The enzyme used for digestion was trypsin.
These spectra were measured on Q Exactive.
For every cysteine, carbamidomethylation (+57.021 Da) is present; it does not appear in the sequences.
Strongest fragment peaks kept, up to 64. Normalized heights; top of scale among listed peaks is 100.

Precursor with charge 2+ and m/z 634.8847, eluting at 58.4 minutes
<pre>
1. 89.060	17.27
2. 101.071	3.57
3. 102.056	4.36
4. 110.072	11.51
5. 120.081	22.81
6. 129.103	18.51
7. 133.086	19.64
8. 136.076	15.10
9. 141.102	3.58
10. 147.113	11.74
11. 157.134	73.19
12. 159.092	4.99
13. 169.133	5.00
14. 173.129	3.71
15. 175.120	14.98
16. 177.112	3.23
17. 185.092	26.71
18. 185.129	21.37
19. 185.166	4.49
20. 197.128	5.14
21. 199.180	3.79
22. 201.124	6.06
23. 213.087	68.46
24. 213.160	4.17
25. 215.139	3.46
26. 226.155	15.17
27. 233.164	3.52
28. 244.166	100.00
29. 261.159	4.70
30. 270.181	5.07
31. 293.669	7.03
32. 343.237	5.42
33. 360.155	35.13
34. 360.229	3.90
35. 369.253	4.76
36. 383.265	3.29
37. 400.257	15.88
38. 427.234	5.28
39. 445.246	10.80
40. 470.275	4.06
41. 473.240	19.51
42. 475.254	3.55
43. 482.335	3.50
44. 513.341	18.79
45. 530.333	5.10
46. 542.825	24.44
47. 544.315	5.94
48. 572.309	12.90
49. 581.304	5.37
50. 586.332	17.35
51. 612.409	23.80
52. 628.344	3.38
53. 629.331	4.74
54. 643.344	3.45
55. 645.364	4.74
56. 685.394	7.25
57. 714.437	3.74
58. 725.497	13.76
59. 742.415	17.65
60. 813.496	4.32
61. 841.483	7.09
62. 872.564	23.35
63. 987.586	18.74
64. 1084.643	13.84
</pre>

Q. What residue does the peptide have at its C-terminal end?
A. Lysine, symbol K.

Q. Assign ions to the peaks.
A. 120.081 is F immonium, 129.103 is y1-H2O+, 147.113 is y1+, 157.134 is a2+, 169.133 is VP-CO internal, 185.092 is PD-CO internal, 185.129 is b2+, 185.166 is LV-CO internal, 197.128 is VP internal, 213.087 is PD internal, 213.160 is LV internal, 226.155 is y2-H2O+, 233.164 is FL-CO internal, 244.166 is y2+, 261.159 is FL internal, 270.181 is VLG internal, 343.237 is y3+, 360.155 is PDF internal, 360.229 is FLV internal, 369.253 is VLGV internal, 383.265 is LVLG internal, 400.257 is y4+, 473.240 is LPDF internal, 475.254 is DFLV internal, 513.341 is y5+, 542.825 is y10++, 572.309 is PDFLV internal, 612.409 is y6+, 685.394 is PDFLVL internal, 725.497 is y7+, 872.564 is y8+, 987.586 is y9+, 1084.643 is y10+

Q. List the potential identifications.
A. ALPDFLVLGVPK - very strong, 99%

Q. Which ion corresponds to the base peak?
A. The peak at m/z 244.166 is assigned to y2+, which represents the last 2 residues (PK), charge 1+.

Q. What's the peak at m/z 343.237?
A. At m/z 343.237 the ion is y3+, which denotes the last 3 residues (VPK), charge 1+.